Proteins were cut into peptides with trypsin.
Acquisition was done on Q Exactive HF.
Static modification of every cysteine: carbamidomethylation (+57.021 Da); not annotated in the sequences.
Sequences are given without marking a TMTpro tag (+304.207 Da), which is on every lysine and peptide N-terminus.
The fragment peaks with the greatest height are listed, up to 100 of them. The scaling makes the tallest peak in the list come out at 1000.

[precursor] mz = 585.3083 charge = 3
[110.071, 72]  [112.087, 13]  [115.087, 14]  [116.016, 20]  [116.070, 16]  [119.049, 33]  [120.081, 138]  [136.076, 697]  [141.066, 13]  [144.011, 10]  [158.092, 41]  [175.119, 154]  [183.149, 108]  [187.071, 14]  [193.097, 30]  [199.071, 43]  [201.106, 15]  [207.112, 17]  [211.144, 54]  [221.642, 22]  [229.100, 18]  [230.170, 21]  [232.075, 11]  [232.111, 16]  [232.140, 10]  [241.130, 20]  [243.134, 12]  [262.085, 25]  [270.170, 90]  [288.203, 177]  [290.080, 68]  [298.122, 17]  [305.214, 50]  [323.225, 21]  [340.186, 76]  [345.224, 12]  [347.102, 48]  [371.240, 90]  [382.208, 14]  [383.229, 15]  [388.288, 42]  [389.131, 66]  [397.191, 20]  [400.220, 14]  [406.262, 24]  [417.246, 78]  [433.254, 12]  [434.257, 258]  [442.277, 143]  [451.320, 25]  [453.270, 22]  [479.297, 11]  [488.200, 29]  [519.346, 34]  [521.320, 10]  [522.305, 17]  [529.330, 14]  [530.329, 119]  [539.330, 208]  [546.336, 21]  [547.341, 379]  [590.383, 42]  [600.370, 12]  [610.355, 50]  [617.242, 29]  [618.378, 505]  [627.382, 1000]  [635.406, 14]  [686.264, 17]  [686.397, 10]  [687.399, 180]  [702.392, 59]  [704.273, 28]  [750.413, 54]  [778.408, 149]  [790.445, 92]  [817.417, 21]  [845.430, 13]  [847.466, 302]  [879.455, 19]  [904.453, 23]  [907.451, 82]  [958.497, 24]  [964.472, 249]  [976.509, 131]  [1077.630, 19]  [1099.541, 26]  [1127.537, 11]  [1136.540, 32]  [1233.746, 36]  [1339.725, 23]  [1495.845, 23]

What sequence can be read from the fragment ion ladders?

Precursor at m/z 585.3083 and 3+, hence neutral mass 1752.903 Da.

Reading the y ions from the C-terminus, with water plus a proton (19.018) as the start:
y1 175.119: +156.101 = R
y2 288.203: +113.084 = L/I
y3 417.246: +129.043 = E
y4 530.329: +113.083 = L/I
y5 627.382: +97.053 = P
y6 790.445: +163.063 = Y
y7 847.466: +57.021 = G
y8 976.509: +129.043 = E
y9 1136.540: +160.031 = C(+57.02)
Between the last y ion and the whole peptide (MH+): 617.37 = residues not identified by this step

b ions, from the N-terminus, starting at a proton (1.007):
b1 434.257: +433.250 = E with the terminal +304.21
b2 547.341: +113.084 = L/I
b3 618.378: +71.037 = A
b4 778.408: +160.030 = C(+57.02)
b5 907.451: +129.043 = E
b6 964.472: +57.021 = G
b7 1127.537: +163.065 = Y

This spectrum was matched to ELACEGYPIELR, which has a computed mass of 1752.904 Da. These steps cannot tell L from I.

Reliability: 99%
Annotation: R-NH3 immonium 112.087, Y immonium 136.076, y1-NH3 158.092, y1 175.119, int. PI-CO 183.149, int. EG 187.071, int. PI 211.144, int. AC 232.075, int. IE 243.134, int. CE-CO 262.085, y2 288.203, int. CE 290.080, tag ion 305.214, int. PIE 340.186, int. CEG 347.102, y3-NH3 400.220, a1 406.262, y3 417.246, b1 434.257, int. PIEL 453.270, a2 519.346, b2-H2O 529.330, y4 530.329, b2 547.341, a3 590.383, b3-H2O 600.370, y5-NH3 610.355, b3 618.378, y5 627.382, a4 750.413, b4 778.408, y6 790.445, y7 847.466, a5 879.455, b5 907.451, y8-H2O 958.497, b6 964.472, y8 976.509, a7 1099.541, b7 1127.537, y9 1136.540